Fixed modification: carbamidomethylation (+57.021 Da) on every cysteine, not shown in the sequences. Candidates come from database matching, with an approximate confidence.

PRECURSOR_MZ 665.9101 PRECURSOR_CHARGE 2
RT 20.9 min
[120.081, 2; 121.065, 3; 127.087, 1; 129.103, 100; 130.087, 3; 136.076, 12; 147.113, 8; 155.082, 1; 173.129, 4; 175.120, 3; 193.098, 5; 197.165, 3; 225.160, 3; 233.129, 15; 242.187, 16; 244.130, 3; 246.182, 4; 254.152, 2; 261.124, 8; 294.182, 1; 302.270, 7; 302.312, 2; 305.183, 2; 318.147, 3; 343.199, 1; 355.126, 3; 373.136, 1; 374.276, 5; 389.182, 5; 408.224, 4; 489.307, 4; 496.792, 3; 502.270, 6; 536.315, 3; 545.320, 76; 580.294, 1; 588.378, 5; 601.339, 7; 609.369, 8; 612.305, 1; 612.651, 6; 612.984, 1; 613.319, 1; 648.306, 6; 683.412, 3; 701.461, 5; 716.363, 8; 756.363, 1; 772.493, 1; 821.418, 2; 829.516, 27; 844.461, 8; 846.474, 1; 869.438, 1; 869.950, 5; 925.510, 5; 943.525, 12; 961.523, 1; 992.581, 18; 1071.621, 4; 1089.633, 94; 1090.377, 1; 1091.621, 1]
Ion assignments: 129.10 is y1-H2O; 130.09 is y1-NH3; 136.08 is Imm-Y; 147.11 is y1; 225.16 is b2-NH3; 233.13 is internal PY-CO; 242.19 is b2; 244.13 is internal DK; 246.18 is y2; 261.12 is internal PY; 318.15 is internal PYG; 343.20 is internal VDK; 374.28 is y3; 389.18 is internal PYGA; 489.31 is y4; 496.79 is y9++; 502.27 is internal PYGAL; 536.32 is y10-H2O++; 545.32 is y10++; 588.38 is y5; 601.34 is internal PYGALV; 609.37 is y11++; 701.46 is y6; 772.49 is y7; 829.52 is y8; 992.58 is y9; 1071.62 is y10-H2O; 1089.63 is y10
First choice: LKPYGALVDKVK (99%)
PTMs: none | Calculated monoisotopic mass: 1329.8020 Da | Precursor error: +2.7 ppm | Bond coverage: 11 of 11 | Organism: Homo sapiens | Precursor neutral mass: 1329.806 Da | Order taken from the database: none

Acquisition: The sample was taken from Homo sapiens. Sample conditions: material: sural nerve. Proteolysis: trypsin. Spectra were recorded on Q Exactive HF using HCD fragmentation.